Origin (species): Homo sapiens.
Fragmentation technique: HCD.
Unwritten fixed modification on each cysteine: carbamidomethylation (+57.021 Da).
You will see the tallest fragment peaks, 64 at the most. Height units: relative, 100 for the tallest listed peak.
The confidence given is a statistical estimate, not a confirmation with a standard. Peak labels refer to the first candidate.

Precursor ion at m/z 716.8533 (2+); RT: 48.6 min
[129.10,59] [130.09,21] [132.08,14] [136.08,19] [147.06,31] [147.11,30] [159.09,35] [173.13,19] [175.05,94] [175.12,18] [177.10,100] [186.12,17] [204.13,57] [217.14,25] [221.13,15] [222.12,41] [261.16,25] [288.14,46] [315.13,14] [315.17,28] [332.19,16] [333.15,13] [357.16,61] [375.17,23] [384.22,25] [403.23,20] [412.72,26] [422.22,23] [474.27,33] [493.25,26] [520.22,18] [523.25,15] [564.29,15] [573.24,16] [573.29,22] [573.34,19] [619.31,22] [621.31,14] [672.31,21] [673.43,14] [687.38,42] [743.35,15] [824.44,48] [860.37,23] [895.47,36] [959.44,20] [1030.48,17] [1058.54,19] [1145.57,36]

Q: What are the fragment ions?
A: 147.11 (y1 +K), 204.13 (y2 +G), 332.19 (y3 +Q), 403.23 (y4 +A), 474.27 (y5 +A), 573.34 (y6 +V), 687.38 (y7 +N), 824.44 (y8 +H), 412.72 (y8(2+)), 895.47 (y9 +A), 1058.54 (y10 +Y), 1145.57 (y11 +S), 573.29 (y11(2+)), 175.05 (b1 +(carb)-M), 288.14 (b2 +I), 375.17 (b3 +S), 860.37 (b7), 959.44 (b8 +V), 1030.48 (b9 +A), 129.10 (y1-H2O), 130.09 (y1-NH3), 186.12 (y2-H2O), 315.17 (y3-NH3), 621.31 (y12-NH3(2+)), 357.16 (b3-H2O), 520.22 (b4-H2O), 147.06 (a1), 422.22 (internal AHNV), 136.08 (Imm-Y)

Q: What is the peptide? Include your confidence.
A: (carb)-MISYAHNVAAQGK
Match confidence: 99%